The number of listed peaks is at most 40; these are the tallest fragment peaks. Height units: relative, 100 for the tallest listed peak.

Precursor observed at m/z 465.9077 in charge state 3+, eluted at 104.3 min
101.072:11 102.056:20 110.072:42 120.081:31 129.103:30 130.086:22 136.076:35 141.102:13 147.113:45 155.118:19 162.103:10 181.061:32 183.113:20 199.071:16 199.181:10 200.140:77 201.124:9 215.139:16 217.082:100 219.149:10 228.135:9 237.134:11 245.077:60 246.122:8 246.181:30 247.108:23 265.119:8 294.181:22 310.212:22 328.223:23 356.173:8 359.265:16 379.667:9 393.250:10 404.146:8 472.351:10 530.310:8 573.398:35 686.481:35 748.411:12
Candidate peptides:
1. NIQYEAFHVFK: 99%
Mods: none; Theoretical neutral mass: 1394.6983 Da; Precursor mass error: +2.1 ppm; Bond coverage: 6 of 10; Order not shown by the fragments: N1-I2, Q3-E5, A6-F7
Ion assignments:
101.072 11 imm(Q)
102.056 20 imm(E)
110.072 42 imm(H)
120.081 31 imm(F)
129.103 30 y1-H2O
130.086 22 y1-NH3
136.076 35 imm(Y)
141.102 13 unassigned
147.113 45 y1
155.118 19 unassigned
162.103 10 unassigned
181.061 32 unassigned
183.113 20 unassigned
199.071 16 unassigned
199.181 10 unassigned
200.140 77 a2
201.124 9 unassigned
215.139 16 unassigned
217.082 100 unassigned
219.149 10 unassigned
228.135 9 b2
237.134 11 unassigned
245.077 60 unassigned
246.122 8 unassigned
246.181 30 unassigned
247.108 23 unassigned
265.119 8 unassigned
294.181 22 y2
310.212 22 unassigned
328.223 23 unassigned
356.173 8 AFH internal
359.265 16 unassigned
379.667 9 unassigned
393.250 10 y3
404.146 8 unassigned
472.351 10 unassigned
530.310 8 y4
573.398 35 unassigned
686.481 35 unassigned
748.411 12 y6

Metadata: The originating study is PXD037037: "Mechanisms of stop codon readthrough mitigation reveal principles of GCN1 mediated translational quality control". The study's record names Caenorhabditis elegans and Homo sapiens. Proteolytic enzyme: trypsin. Which instrument and fragmentation? Q Exactive HF and HCD.